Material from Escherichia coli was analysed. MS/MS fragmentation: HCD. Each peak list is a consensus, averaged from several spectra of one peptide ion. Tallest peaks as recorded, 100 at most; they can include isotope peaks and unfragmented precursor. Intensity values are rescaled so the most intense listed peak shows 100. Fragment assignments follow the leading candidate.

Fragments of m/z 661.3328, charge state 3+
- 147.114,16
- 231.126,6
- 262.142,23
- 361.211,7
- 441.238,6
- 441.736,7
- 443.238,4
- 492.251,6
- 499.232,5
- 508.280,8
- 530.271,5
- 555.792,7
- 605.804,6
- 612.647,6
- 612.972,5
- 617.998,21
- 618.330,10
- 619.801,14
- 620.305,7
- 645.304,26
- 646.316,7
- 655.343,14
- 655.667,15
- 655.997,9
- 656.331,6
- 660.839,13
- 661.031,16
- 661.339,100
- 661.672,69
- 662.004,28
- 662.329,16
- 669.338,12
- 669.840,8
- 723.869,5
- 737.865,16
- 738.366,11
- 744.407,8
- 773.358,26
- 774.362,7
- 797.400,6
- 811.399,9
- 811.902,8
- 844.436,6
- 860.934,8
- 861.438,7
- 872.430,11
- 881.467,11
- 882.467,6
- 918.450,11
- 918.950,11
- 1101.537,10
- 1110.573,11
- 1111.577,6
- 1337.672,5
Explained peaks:
- 147.11: y1 +K
- 262.14: y2 +D
- 361.21: y3 +V
- 508.28: y4 +F
- 744.41: y6 +VH
- 881.47: y7 +H
- 441.24: y7^2
- 1110.57: y9 +TQ
- 555.79: y9^2
- 443.24: b4
- 530.27: b5 +S
- 645.30: b6 +D
- 773.36: b7 +Q
- 872.43: b8 +V
- 1101.54: b10 +TQ
- 619.80: b11^2 +H
- 1337.67: b12 +V
- 669.34: b12^2
- 737.87: b13^2 +H
- 811.40: b14^2 +F
- 860.93: b15^2 +V
- 918.45: b16^2 +D
- 797.40: y14-17^2
- 844.44: a8
- 655.67: precursor-17^3
- 661.34: precursor^3
- 499.23: internal-HFVD
- 441.74: y7^2 M+1
- 620.31: b11^2 M+1
- 646.32: b6 M+1
- 656.00: precursor-17^3 M+1
- 656.33: precursor-17^3 M+2
- 661.67: precursor^3 M+1
- 662.00: precursor^3 M+2
- 662.33: precursor^3 M+3
- 669.84: b12^2 M+1
- 738.37: b13^2 M+1
- 774.36: b7 M+1
- 811.90: b14^2 M+1
- 861.44: b15^2 M+1
- 882.47: y7 M+1
- 918.95: b16^2 M+1
- 1111.58: y9 M+1
Best match: RNTASDQVTQHVHFVDK - firm
Modifications: none
Formula: C84H132N28O28
Calculated monoisotopic mass: 1980.9766 Da